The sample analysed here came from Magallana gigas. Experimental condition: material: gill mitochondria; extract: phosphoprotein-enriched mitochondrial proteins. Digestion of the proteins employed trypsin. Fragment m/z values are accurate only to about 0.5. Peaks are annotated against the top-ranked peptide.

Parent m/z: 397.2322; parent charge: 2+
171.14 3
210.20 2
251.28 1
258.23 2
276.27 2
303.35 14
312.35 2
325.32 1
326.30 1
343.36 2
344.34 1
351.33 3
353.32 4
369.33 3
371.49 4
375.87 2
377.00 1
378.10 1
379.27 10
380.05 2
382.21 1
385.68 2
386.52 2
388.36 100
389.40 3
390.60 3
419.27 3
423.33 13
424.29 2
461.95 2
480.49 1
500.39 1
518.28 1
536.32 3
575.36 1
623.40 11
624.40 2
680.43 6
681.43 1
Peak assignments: y2 276.27, y3 423.33, y4 536.32, y5 623.40, y6 680.43, b2 171.14, y5-H2O^2 303.35, b4-H2O 353.32, a4 343.36, parent-H2O^2 388.36, y3+i 424.29, y5+i 624.40, y6+i 681.43
Peptide: LGSLFTR (99%)
Modifications: none; Elemental formula: C36H60N10O10; Theoretical neutral mass: 792.4494 Da; Bonds covered: 5 of 6; Neutral mass: 792.450 Da; Order taken from the database: T6-R7